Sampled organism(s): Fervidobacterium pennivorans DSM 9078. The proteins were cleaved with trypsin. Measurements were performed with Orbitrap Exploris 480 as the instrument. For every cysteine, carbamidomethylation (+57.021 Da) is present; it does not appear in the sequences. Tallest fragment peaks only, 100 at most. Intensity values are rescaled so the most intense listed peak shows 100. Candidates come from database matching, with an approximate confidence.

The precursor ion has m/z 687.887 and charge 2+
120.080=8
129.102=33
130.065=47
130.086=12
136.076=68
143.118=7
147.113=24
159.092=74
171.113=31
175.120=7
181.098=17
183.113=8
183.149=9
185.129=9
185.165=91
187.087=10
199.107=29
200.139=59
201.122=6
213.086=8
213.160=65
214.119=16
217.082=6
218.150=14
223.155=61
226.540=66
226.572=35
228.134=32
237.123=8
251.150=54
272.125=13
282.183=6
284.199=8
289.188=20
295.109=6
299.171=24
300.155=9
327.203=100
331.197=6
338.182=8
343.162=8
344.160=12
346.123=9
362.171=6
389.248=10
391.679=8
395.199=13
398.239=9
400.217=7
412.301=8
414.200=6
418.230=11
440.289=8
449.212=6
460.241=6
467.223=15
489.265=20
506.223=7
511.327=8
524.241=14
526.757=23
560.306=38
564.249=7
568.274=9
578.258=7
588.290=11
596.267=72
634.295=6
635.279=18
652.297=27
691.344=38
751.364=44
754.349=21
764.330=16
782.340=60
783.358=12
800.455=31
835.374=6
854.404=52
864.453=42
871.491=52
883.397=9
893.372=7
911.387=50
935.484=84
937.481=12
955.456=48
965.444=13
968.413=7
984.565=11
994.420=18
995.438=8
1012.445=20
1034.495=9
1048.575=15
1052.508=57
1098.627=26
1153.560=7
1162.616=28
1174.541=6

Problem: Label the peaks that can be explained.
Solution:
147.113,y1 +K
395.199,y3 +M(ox)T
524.241,y4 +E
652.297,y5 +Q
751.364,y6 +V
864.453,y7 +L
935.484,y8 +A
1048.575,y9 +I
1162.616,y10 +N
213.160,b2 +LV
327.203,b3 +N
440.289,b4 +I
511.327,b5 +A
129.102,y1-H2O
130.086,y1-NH3
331.197,y3-CH4SO
460.241,y4-CH4SO
506.223,y4-H2O
634.295,y5-H2O
635.279,y5-NH3
800.455,y7-CH4SO
871.491,y8-CH4SO
185.165,a2
284.199,internal ALV
299.171,internal NIA
398.239,internal VNIA

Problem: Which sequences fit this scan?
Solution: LVNIALVQEM(ox)TK
Confidence in the match: confident
Probable second peptide in the scan: HISEEWETPTYMAAEAAK/3 at m/z 688.65, with y2 218.150, b2 251.150, y3 289.188, b3 338.182, y4 418.230, b4 467.223, y5 489.265, y6 560.306, b5 596.267, y7 691.344, b7 911.387, y9 955.456, b8 1012.445, y10 1052.508, y11 1153.560